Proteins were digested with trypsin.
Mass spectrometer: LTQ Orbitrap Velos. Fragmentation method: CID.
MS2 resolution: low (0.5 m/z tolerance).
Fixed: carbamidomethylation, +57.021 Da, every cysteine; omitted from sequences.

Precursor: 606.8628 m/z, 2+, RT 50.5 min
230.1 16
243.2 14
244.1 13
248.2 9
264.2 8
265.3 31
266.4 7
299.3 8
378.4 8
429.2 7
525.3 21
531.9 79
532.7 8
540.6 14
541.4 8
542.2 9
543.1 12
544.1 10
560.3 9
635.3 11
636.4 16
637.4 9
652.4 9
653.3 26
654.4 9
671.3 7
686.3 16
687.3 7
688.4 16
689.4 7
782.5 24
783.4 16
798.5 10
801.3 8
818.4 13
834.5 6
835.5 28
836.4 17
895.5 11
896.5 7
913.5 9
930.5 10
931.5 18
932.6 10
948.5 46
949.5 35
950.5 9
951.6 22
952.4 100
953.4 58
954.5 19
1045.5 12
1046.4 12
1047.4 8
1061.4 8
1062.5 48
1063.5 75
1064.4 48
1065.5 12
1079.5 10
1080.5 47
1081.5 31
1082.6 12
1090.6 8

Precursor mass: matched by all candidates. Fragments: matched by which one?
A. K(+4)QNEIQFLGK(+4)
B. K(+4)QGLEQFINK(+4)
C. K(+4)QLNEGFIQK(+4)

The answer is B.

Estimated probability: 99%
Peaks accounted for: 243.2: b2-H2O+ | 248.2: y2-NH3+ | 265.3: y2+ | 378.4: y3+ | 525.3: y4+ | 531.9: b9++ or y9-H2O++ | 542.2: b5-H2O+ | 560.3: b5+ | 636.4: y5-NH3+ | 637.4: y5-NH3+ isotope | 653.3: y5+ | 654.4: y5+ isotope | 671.3: b6-NH3+ | 688.4: b6+ | 689.4: b6+ isotope | 782.5: y6+ | 783.4: y6+ isotope | 818.4: b7-NH3+ | 835.5: b7+ | 836.4: b7+ isotope | 895.5: y7+ | 896.5: y7+ isotope | 930.5: b8-H2O+ | 931.5: b8-NH3+ | 932.6: b8-NH3+ isotope | 948.5: b8+ | 949.5: b8+ isotope | 952.4: y8+ | 953.4: y8+ isotope | 1045.5: b9-NH3+ | 1062.5: b9+ | 1080.5: y9+ | 1081.5: y9+ isotope